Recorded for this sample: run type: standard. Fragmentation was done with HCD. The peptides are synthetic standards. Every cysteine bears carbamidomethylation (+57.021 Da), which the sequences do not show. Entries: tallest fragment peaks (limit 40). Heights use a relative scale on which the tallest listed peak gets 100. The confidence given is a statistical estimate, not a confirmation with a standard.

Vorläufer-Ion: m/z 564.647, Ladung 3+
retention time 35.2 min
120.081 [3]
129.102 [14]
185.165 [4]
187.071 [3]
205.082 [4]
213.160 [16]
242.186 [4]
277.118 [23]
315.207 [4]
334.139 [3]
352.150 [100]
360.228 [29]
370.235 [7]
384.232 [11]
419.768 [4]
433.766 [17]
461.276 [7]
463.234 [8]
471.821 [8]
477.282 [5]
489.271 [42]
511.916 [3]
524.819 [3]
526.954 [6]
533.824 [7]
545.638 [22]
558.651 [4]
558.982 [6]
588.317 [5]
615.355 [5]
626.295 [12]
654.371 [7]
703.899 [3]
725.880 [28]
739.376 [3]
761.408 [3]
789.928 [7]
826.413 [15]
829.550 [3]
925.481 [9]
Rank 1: IKFQHIVSIYGVCK, almost certain, 99%
Theoretical neutral mass: 1690.9229 Da | Matched intensity: 38% | Backbone bonds with an ion: 9 of 13 | Neutral mass: 1690.919 Da | Order not shown by the fragments: F3-Q4, G11-K14
Peak annotations:
y4 463.234
y5 626.295
y6 739.376
y7 826.413
y8 925.481
y10++ 588.317
y12++ 725.880
y13++ 789.928
y13+++ 526.954
b2 242.186
b5 654.371
b6++ 384.232
b7++ 433.766
b8++ 477.282
b9++ 533.824
b10++ 615.355
y1-H2O 129.102
b9-H2O++ 524.819
parent-H2O+++ 558.651
imm F 120.081
parent-H2O+++ isotope 558.982